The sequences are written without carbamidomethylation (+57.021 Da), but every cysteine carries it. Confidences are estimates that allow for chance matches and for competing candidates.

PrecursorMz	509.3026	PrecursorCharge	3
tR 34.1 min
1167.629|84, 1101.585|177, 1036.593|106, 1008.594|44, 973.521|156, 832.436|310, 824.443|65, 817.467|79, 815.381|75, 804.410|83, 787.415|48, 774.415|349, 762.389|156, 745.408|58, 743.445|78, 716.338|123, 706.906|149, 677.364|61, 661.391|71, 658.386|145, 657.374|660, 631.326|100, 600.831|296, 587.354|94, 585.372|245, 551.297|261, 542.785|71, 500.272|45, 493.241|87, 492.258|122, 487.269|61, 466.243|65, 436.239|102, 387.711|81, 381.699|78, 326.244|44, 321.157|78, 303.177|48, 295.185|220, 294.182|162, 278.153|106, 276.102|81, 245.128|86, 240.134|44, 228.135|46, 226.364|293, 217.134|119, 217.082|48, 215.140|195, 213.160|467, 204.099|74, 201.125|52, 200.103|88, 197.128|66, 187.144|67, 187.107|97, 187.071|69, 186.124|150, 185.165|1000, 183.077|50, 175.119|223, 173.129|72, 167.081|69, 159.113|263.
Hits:
* IVLVQSVRPGGAAMK, firm
Molecular formula: C67H120N20O18S
Precursor mass error: +3.2 ppm
Intensity explained: 40%
Protein match: Rho guanine nucleotide exchange factor 11 (ARHGEF11, O15085)
Stretches of unproven order: S6-R8, P9-A13, M14-K15
Explained peaks:
1167.629|84 n/a, 1101.585|177 y11, 1036.593|106 n/a, 1008.594|44 n/a, 973.521|156 y10, 832.436|310 n/a, 824.443|65 n/a, 817.467|79 n/a, 815.381|75 n/a, 804.410|83 n/a, 787.415|48 n/a, 774.415|349 n/a, 762.389|156 n/a, 745.408|58 n/a, 743.445|78 n/a, 716.338|123 n/a, 706.906|149 y14++, 677.364|61 n/a, 661.391|71 n/a, 658.386|145 n/a, 657.374|660 y13++, 631.326|100 y7, 600.831|296 y12++, 587.354|94 n/a, 585.372|245 n/a, 551.297|261 y11++, 542.785|71 y11-NH3++, 500.272|45 n/a, 493.241|87 n/a, 492.258|122 n/a, 487.269|61 y10++, 466.243|65 n/a, 436.239|102 n/a, 387.711|81 n/a, 381.699|78 n/a, 326.244|44 b3, 321.157|78 n/a, 303.177|48 n/a, 295.185|220 n/a, 294.182|162 n/a, 278.153|106 y2, 276.102|81 n/a, 245.128|86 n/a, 240.134|44 n/a, 228.135|46 n/a, 226.364|293 n/a, 217.134|119 n/a, 217.082|48 n/a, 215.140|195 n/a, 213.160|467 b2, 204.099|74 n/a, 201.125|52 n/a, 200.103|88 GAA internal, 197.128|66 n/a, 187.144|67 n/a, 187.107|97 n/a, 187.071|69 n/a, 186.124|150 n/a, 185.165|1000 a2, 183.077|50 n/a, 175.119|223 n/a, 173.129|72 n/a, 167.081|69 n/a, 159.113|263 n/a.

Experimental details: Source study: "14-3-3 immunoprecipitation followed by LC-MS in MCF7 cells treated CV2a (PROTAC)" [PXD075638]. The sample comes from Homo sapiens. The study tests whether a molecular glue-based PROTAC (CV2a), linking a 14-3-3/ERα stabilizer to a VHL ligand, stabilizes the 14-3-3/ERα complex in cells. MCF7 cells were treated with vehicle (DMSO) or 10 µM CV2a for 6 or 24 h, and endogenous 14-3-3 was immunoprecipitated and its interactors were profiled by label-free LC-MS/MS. Pan-14-3-3 antibody immunoprecipitation from 1 mg lysate on protein A/G magnetic beads, on-bead trypsin digestion, C18 desalting; nanoLC C18 50 cm, 68 min gradient, Orbitrap Exploris 480, DDA HCD positive mode. Sample details: strain: MCF7; material: cells; extract: pan-14-3-3 immunoprecipitation. The sample was digested using trypsin. Setup: Orbitrap Exploris 480, HCD.